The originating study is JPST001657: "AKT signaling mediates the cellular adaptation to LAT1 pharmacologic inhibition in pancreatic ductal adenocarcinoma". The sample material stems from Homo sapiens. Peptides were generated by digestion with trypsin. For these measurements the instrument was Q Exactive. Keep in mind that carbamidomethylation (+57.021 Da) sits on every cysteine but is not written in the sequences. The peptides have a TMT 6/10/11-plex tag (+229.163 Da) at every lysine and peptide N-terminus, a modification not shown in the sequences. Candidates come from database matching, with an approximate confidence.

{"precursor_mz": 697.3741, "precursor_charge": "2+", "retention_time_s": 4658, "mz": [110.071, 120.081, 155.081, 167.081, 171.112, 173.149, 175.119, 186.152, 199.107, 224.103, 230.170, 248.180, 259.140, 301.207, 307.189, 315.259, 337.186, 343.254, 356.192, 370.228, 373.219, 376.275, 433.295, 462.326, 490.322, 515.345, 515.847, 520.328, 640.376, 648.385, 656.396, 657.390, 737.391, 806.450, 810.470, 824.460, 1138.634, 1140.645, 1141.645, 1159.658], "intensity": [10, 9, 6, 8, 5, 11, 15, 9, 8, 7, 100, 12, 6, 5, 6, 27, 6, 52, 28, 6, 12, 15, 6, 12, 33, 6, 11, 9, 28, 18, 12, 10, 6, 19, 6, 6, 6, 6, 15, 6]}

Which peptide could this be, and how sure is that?
LFPS[+79.9663]PGLPTR (confident, 99%)

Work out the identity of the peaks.
m/z 120.081: imm(F)
m/z 155.081: internal-PG
m/z 171.112: internal-GL
m/z 175.119: y1
m/z 199.107: internal-PT
m/z 230.170: tag ion
m/z 259.140: y2-NH3
m/z 315.259: a1
m/z 343.254: b1
m/z 356.192: y3-NH3
m/z 373.219: y3
m/z 462.326: a2
m/z 490.322: b2
m/z 640.376: y6
m/z 648.385: precursor-H3PO4^2
m/z 656.396: b4-H3PO4
m/z 806.450: y8-H3PO4
m/z 810.470: b6-H3PO4

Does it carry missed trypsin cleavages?
Zero.

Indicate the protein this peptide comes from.
Patatin-like phospholipase domain-containing protein 6 (PNPLA6, Q8IY17), residues 351 to 360.

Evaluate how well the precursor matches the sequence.
The expected m/z is 697.3757, making the error -2.4 ppm.